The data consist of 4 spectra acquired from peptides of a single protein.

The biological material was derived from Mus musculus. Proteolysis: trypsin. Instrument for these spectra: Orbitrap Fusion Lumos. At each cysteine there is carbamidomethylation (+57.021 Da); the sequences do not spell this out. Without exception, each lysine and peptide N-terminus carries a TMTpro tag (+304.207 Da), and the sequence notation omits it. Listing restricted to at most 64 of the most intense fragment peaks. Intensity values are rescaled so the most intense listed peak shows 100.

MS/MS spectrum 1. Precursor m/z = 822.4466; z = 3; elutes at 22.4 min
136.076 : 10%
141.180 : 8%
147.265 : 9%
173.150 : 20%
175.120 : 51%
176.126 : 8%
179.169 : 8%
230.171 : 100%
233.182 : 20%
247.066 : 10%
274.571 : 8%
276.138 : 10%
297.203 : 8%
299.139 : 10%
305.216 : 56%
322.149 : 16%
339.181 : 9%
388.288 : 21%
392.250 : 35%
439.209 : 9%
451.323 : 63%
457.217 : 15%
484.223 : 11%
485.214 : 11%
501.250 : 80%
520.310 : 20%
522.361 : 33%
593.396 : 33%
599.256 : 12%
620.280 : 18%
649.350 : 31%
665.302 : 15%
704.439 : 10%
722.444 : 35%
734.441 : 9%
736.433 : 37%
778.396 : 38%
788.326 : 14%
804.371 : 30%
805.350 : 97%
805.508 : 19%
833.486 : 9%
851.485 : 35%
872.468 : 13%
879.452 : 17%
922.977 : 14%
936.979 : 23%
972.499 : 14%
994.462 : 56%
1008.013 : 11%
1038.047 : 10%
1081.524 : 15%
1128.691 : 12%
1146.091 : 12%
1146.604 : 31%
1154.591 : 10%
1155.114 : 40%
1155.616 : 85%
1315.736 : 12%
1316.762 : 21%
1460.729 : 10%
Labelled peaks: 451.323 -> y1, 522.361 -> y2, 593.396 -> y3, 297.203 -> y3++, 722.444 -> y4, 851.485 -> y5, 736.433 -> y8++, 392.250 -> b1, 520.310 -> b2, 649.350 -> b3, 778.396 -> b4, 879.452 -> b5, 994.462 -> b6, 872.468 -> b10++, 936.979 -> b11++, 972.499 -> b12++, 1008.013 -> b13++, 704.439 -> y4-H2O, 833.486 -> y5-H2O, 305.216 -> whole tag
Ranked matches: {"SQEETDSTKEEAAK": 0.99}

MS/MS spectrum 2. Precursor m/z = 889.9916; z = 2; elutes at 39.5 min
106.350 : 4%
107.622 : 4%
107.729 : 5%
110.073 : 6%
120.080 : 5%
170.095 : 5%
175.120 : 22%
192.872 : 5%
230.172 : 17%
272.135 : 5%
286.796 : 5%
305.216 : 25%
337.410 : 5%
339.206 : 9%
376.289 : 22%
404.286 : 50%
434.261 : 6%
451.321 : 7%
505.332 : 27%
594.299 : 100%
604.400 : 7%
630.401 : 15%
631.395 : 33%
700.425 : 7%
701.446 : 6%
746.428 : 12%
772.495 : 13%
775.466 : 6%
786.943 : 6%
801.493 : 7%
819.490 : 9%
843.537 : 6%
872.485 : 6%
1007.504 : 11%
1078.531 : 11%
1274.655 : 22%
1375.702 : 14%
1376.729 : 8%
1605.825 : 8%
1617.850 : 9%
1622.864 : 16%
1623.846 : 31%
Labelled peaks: 175.120 -> y1, 594.299 -> y5, 1007.504 -> y9, 1078.531 -> y10, 1274.655 -> y12, 1375.702 -> y13, 404.286 -> b1, 505.332 -> b2, 701.446 -> b4, 772.495 -> b5, 843.537 -> b6, 272.135 -> y2-NH3, 376.289 -> a1, 339.206 -> internal PVAA, 120.080 -> Imm-F, 305.216 -> whole tag
Ranked matches: {"VTPVAAVQDGFTNR": 0.99}

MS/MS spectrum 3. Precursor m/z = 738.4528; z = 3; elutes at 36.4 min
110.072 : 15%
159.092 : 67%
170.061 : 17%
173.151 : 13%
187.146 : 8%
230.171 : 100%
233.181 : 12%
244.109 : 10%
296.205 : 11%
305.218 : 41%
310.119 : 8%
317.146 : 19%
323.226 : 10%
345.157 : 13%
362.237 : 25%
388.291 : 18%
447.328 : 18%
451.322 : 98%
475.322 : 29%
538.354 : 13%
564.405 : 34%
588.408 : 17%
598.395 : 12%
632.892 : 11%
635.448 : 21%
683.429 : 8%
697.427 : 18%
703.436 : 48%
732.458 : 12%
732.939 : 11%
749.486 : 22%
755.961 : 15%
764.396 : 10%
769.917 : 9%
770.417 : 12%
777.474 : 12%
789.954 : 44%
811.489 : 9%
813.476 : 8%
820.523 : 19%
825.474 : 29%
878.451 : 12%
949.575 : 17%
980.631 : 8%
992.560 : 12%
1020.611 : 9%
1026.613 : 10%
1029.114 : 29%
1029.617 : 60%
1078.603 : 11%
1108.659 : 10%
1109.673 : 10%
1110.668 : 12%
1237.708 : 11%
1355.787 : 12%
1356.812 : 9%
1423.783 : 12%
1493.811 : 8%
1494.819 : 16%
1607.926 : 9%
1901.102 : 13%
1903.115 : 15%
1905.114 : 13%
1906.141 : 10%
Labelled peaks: 451.322 -> y1, 564.405 -> y2, 635.448 -> y3, 749.486 -> y4, 820.523 -> y5, 949.575 -> y6, 1078.603 -> y7, 755.961 -> y8++, 813.476 -> y9++, 362.237 -> b1, 475.322 -> b2, 588.408 -> b3, 703.436 -> b4, 632.892 -> b6++, 732.939 -> b8++, 789.954 -> b9++, 825.474 -> b10++, 1607.926 -> y9-H2O, 447.328 -> a2, 732.458 -> precursor-H2O+++, 305.218 -> whole tag
Ranked matches: {"GILDKEEANAIK": 0.99}

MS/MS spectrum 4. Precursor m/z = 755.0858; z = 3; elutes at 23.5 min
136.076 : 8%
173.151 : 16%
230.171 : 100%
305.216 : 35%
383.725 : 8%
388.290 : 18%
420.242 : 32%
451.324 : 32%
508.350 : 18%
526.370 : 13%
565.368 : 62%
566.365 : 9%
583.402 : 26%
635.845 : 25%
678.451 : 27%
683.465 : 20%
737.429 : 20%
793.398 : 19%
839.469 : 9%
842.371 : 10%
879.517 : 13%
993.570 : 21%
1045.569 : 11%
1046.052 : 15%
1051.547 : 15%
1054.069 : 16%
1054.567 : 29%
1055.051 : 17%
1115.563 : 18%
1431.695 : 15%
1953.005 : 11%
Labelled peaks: 451.324 -> y1, 508.350 -> y2, 565.368 -> y3, 678.451 -> y4, 879.517 -> y6, 993.570 -> y7, 420.242 -> b1, 635.845 -> b6++, 793.398 -> b9++, 305.216 -> whole tag
Ranked matches: {"DSTKDDNSNLGGK": 0.99}

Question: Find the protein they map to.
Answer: Secretogranin-3 (Scg3, P47867).

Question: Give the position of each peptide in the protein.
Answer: VTPVAAVQDGFTNR (233-246), SQEETDSTKEEAAK (365-378), DSTKDDNSNLGGK (388-400), GILDKEEANAIK (454-465).

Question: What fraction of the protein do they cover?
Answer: 11% of the sequence (53 out of 471 residues).